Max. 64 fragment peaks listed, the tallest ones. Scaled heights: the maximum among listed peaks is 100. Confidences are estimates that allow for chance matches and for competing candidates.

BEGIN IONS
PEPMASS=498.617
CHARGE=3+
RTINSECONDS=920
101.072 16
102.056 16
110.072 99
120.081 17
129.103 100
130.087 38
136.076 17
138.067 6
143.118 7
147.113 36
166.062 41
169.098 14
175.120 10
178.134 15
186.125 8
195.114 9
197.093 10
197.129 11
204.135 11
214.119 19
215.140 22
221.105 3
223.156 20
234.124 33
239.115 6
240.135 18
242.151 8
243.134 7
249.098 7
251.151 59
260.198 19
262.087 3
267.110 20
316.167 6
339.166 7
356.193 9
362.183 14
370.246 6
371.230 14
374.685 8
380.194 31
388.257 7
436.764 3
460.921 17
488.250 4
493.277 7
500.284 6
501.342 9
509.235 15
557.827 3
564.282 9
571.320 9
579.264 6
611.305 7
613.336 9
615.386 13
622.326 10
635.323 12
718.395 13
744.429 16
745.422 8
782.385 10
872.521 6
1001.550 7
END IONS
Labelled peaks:
mz,ion
147.113,y1
260.198,y2
388.257,y3
501.342,y4
615.386,y5
744.429,y6
872.521,y7
436.764,y7++
557.827,y9++
460.921,y11+++
251.151,b2
380.194,b3
493.277,b4
622.326,b5
129.103,y1-H2O
130.087,y1-NH3
370.246,y3-H2O
371.230,y3-NH3
613.336,y10-H2O++
362.183,b3-H2O
488.250,b8-H2O++
223.156,a2
215.140,internal EL-CO
239.115,internal HE-CO
242.151,internal LQ
243.134,internal EL
249.098,internal HE-H2O
267.110,internal HE
356.193,internal NLQ
509.235,internal HELE
101.072,immonium Q
102.056,immonium E
110.072,immonium H
Candidate peptides:
* LHELEKENLQLK: very strong
PTMs: none
Formula: C66H112N18O21
Theoretical neutral mass: 1492.8249 Da
Share of listed intensity explained: 65%
Protein match: Girdin (CCDC88A, Q3V6T2)
Protein positions: 377-388
Neutral mass: 1492.829 Da

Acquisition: The sample was obtained from Homo sapiens. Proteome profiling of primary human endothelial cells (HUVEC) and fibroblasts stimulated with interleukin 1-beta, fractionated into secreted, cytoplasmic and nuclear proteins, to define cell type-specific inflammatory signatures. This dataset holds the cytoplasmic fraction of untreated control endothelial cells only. The sample: strain: HUVEC (primary human umbilical vein endothelial cells); material: endothelial cells; extract: cytoplasmic protein fraction; treatment: untreated control; method: Q Exactive, data-dependent acquisition, label-free. Enzyme: trypsin. The method of fragmentation was HCD.